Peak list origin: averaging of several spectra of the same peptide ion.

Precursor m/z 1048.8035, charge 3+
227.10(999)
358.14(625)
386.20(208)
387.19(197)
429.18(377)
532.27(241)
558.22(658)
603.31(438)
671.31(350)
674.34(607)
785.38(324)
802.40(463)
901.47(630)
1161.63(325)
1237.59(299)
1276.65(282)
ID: PEMAEIAEEC(+57.02)KQEC(+57.02)YDLFVQAAQQEK (confidence 0.90)
Modified residues: carbamidomethylation on C10 and carbamidomethylation on C14; Theoretical neutral mass: 3143.3886 Da; Intensity explained: 96%; Source protein: Ribonucleoside-diphosphate reductase 1 subunit beta (nrdB, P69924); Position in protein: 260-285
Explained peaks: 532.27 y4; 603.31 y5 +A; 674.34 y6 +A; 802.40 y7 +Q; 901.47 y8 +V; 1161.63 y10 +LF; 1276.65 y11 +D; 227.10 b2 +PE; 358.14 b3 +M; 429.18 b4 +A; 558.22 b5 +E; 671.31 b6 +I; 386.20 y3-H2O; 387.19 y3-NH3; 785.38 y7-NH3

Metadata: The sample derives from Escherichia coli. The peptide ions were fragmented by HCD.